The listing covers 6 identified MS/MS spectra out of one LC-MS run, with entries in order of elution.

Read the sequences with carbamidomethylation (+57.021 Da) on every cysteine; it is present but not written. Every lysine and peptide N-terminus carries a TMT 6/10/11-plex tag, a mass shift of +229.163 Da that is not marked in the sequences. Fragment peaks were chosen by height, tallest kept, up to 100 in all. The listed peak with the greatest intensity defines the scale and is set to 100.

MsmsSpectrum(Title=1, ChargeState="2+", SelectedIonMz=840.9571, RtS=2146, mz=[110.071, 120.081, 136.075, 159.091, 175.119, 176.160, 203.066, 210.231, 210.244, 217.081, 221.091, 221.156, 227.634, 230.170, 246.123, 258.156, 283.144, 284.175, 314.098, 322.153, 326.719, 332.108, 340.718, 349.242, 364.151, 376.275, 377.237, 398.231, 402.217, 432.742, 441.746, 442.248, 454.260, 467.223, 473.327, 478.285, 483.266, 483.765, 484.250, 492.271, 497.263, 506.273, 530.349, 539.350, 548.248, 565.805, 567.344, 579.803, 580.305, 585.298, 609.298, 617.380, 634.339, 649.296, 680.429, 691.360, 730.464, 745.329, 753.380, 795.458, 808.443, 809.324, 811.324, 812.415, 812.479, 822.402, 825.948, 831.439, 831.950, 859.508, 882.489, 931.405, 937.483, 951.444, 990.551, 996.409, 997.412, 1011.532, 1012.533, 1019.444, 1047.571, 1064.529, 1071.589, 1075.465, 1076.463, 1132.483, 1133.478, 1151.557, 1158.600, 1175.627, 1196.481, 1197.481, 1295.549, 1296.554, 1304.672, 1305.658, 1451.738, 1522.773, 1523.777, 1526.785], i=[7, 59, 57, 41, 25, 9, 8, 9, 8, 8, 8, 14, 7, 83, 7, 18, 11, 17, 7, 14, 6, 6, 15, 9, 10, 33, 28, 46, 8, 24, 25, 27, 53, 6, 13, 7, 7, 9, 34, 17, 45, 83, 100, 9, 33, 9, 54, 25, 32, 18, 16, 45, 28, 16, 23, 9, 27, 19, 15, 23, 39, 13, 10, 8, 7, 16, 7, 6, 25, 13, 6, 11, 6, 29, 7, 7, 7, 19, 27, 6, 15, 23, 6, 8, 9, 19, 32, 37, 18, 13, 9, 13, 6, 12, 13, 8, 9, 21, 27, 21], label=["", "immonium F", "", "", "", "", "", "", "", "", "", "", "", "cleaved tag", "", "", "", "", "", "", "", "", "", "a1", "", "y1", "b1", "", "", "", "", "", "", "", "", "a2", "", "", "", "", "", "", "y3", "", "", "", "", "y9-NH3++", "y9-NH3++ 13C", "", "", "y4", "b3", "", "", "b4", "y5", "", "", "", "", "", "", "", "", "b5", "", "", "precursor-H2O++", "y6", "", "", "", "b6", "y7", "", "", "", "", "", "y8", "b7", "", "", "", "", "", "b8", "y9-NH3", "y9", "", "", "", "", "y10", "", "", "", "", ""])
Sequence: FEQGMELSPGK [high]
Monoisotopic mass: 1679.8958 Da; Backbone bonds with an ion: 9 of 10; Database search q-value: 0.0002; Order not fixed by the main ion series: P9-G10
Probable co-eluting peptide: SHIIDSEFYGGSWCTPEM(+15.99)R [z=3] - y1 175.119, y2 322.153, b2 454.260, y4 548.248, b3 567.344, y5 649.296, b4 680.429, b5 795.458, y6 809.324, b6 882.489, b7 1011.532, y10 1196.481

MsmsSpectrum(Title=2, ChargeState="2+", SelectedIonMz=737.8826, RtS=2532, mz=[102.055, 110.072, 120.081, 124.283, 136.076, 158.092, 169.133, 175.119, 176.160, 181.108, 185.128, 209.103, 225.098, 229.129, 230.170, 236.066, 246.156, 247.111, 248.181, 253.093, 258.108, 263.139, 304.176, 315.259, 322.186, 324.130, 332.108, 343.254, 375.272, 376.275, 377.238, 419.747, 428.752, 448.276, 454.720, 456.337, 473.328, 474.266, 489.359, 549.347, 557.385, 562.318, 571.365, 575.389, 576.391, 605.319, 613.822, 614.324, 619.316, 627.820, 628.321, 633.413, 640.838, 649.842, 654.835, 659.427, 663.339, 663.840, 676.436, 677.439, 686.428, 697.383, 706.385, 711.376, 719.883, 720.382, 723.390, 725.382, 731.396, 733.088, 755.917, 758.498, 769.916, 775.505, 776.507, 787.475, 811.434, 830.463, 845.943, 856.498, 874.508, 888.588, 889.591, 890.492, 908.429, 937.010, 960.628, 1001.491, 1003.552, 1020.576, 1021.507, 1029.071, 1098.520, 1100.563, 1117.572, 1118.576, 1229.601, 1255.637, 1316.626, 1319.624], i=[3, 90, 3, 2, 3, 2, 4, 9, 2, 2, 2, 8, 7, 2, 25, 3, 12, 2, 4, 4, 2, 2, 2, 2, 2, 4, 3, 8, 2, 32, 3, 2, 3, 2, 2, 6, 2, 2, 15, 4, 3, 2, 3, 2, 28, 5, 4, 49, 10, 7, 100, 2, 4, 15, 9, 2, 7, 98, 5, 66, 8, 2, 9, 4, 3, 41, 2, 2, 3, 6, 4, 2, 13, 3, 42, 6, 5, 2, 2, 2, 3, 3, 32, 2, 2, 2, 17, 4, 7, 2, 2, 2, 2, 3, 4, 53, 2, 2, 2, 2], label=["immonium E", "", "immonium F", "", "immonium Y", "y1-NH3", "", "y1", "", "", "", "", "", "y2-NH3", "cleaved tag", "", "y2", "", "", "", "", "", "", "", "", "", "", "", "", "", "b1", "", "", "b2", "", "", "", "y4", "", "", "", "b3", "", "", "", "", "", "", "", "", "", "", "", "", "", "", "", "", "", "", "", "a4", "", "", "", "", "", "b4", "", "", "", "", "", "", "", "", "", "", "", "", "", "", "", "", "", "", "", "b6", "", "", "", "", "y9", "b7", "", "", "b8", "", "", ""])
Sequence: FANYFEVEAR [fairly high]
Monoisotopic mass: 1473.7455 Da; Backbone bonds with an ion: 8 of 9; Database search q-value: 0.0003; Order not fixed by the main ion series: F5-E6

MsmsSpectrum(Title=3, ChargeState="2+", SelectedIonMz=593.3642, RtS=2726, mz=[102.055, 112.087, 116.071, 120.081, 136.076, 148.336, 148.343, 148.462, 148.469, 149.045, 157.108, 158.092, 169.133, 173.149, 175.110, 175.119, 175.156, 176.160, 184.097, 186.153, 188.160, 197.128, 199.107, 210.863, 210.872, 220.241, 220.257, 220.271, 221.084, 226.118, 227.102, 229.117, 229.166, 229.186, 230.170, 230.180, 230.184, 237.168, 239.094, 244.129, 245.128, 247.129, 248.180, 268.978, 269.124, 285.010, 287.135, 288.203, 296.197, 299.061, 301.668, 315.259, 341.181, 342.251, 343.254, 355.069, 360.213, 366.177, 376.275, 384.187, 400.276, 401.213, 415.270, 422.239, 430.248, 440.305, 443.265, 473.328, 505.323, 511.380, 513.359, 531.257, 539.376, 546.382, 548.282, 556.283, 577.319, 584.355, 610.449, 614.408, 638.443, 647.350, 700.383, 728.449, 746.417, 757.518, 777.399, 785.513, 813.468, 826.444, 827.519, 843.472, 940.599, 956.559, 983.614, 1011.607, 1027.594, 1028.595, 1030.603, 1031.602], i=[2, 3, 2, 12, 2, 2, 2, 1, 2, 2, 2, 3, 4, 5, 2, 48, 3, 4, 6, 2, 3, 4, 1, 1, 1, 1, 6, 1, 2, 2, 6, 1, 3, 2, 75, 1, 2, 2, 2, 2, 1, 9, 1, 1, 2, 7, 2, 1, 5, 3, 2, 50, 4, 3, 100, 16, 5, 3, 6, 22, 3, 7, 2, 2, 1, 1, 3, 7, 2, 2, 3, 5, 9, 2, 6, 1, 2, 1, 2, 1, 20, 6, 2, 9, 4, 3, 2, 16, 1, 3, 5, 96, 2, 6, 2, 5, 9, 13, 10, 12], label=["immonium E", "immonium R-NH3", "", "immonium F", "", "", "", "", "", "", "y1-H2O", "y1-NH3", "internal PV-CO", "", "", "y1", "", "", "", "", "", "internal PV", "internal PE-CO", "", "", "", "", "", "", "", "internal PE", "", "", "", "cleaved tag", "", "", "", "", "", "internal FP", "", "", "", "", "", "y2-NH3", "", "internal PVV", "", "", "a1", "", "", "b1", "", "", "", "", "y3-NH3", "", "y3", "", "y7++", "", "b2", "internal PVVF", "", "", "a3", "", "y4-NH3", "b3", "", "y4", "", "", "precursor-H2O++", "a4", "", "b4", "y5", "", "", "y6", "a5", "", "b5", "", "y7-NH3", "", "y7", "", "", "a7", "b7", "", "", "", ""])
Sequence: LPVVFPER [high]
Monoisotopic mass: 1184.7120 Da; Backbone bonds with an ion: 6 of 7; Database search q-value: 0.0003; Order not fixed by the main ion series: P6-E7

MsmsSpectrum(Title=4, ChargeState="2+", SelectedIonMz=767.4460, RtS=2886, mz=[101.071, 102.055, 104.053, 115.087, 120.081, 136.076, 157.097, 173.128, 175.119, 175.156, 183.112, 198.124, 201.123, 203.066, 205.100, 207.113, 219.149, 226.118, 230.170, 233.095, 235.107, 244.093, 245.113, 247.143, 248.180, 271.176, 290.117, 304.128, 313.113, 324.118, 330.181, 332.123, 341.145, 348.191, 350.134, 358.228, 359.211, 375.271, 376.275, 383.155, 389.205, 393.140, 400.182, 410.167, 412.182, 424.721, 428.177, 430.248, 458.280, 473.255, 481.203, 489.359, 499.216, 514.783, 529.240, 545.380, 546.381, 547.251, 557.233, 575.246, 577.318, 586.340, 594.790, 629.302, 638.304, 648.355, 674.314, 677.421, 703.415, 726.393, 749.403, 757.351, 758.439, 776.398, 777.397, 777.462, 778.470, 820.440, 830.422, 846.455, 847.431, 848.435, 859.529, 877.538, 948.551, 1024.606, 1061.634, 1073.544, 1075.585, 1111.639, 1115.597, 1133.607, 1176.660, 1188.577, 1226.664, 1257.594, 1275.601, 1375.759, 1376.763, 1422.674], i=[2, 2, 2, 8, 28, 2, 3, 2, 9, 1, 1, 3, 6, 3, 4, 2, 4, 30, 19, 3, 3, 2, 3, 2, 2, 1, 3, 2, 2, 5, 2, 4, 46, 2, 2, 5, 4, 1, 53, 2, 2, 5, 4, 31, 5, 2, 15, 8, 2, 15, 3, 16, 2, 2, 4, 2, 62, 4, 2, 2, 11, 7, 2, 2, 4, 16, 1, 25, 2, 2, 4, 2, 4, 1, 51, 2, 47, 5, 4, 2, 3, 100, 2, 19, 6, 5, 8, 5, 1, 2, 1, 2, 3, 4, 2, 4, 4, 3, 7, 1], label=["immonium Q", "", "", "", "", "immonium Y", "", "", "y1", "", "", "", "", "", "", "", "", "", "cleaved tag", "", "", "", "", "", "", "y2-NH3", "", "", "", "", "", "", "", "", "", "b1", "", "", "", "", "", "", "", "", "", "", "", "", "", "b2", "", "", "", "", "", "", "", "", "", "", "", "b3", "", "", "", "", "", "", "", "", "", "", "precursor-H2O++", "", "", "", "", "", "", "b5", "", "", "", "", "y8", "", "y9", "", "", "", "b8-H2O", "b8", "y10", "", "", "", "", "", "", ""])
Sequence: QDLPYSLSLLR [fairly high]
Monoisotopic mass: 1532.8765 Da; Backbone bonds with an ion: 6 of 10; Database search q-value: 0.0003; Order not fixed by the main ion series: P4-Y5, S6-S8
Probable co-eluting peptide: EAFAEAPQDSFVTMGIK [z=3] - y1 376.275, b2 430.248, y2 489.359, y3 546.381, b3 577.318, b4 648.355, y4 677.421, b5 777.397, y5 778.470, b6 848.435, y6 877.538, y7 1024.606, b8 1073.544, y8 1111.639, b9 1188.577, y9 1226.664, b10 1275.601, b11 1422.674

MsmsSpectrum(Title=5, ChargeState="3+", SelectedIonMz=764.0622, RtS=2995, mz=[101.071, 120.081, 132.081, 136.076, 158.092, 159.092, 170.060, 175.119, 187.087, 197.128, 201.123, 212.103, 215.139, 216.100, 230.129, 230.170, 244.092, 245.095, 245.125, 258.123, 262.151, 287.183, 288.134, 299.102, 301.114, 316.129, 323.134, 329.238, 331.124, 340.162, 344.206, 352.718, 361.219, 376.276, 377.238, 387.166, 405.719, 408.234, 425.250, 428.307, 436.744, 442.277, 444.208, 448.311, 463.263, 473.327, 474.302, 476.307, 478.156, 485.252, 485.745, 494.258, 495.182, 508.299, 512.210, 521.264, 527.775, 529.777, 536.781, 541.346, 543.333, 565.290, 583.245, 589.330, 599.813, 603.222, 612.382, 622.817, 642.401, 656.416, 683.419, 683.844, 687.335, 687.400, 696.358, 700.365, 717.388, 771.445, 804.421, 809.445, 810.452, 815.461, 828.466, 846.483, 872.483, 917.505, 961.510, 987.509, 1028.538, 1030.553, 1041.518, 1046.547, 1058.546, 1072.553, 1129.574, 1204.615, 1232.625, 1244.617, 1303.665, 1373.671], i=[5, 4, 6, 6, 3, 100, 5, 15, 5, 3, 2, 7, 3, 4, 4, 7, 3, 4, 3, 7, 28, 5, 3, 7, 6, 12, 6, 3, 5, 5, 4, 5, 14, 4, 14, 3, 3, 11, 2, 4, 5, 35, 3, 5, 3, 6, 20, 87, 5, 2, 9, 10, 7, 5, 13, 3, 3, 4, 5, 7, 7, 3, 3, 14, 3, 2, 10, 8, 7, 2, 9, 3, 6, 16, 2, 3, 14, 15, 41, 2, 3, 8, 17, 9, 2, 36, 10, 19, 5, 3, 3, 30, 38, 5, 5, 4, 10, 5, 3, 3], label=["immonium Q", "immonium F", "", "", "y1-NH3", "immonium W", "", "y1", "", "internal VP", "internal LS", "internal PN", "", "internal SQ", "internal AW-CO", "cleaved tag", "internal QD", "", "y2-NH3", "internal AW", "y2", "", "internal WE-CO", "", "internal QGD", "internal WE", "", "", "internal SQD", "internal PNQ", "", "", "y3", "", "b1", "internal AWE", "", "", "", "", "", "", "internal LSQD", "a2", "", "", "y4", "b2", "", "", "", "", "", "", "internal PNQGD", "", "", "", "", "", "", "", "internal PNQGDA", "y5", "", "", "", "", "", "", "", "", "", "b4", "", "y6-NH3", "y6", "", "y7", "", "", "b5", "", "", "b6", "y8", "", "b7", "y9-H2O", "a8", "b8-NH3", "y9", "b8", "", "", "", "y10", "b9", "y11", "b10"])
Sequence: FVPNQGDAWELSQDLVSR [high]
Monoisotopic mass: 2289.1593 Da; Backbone bonds with an ion: 16 of 17; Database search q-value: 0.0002; Protein's organism: Oceanidesulfovibrio marinus; Order not fixed by the main ion series: P3-N4

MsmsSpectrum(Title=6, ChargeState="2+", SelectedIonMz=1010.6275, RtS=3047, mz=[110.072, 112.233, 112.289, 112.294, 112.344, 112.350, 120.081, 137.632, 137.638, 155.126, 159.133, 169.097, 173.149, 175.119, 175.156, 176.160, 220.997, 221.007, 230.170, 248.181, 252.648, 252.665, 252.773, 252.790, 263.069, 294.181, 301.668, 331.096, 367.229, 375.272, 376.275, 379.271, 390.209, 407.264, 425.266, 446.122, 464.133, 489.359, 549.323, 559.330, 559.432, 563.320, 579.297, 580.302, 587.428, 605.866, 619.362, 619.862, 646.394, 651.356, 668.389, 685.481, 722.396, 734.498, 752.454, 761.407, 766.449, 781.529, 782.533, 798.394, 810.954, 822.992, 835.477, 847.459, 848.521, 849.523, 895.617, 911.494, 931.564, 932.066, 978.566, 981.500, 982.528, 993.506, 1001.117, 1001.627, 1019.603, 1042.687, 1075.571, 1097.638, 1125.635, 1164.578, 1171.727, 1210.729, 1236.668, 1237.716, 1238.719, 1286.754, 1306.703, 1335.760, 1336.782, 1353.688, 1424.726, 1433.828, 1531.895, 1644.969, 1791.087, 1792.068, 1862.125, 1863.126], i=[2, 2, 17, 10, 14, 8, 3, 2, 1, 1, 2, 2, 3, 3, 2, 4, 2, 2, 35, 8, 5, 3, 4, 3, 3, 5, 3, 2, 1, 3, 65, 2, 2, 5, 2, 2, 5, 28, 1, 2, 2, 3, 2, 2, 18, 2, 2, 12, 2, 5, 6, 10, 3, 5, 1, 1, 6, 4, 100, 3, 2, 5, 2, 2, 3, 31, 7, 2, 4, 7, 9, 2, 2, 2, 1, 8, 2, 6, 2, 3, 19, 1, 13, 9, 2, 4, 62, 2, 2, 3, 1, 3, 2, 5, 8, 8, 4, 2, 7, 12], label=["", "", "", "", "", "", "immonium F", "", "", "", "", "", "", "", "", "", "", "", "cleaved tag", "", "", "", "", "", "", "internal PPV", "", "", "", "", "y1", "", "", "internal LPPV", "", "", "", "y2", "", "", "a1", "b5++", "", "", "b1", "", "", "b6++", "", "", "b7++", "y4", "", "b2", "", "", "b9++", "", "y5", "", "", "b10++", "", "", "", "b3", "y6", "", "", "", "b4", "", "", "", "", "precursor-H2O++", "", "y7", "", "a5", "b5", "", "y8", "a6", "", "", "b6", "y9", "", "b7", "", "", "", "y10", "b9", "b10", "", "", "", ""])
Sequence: KFDEFLPPVIK [high]
Monoisotopic mass: 2019.2377 Da; Backbone bonds with an ion: 9 of 10; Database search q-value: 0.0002; Protein's organism: Oceanidesulfovibrio marinus; Order not fixed by the main ion series: P8-V9

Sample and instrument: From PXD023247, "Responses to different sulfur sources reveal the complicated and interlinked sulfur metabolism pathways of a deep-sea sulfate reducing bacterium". The sample was sourced from Oceanidesulfovibrio marinus. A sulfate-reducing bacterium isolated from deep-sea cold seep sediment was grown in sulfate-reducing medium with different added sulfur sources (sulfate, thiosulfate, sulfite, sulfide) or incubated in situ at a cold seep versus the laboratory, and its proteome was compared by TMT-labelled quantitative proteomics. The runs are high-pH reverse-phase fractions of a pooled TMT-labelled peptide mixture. Experimental condition: run type: fraction series; strain: CS1; material: cells. Enzymatic digestion was performed using trypsin. Note that the data were acquired on Q Exactive Plus with HCD fragmentation.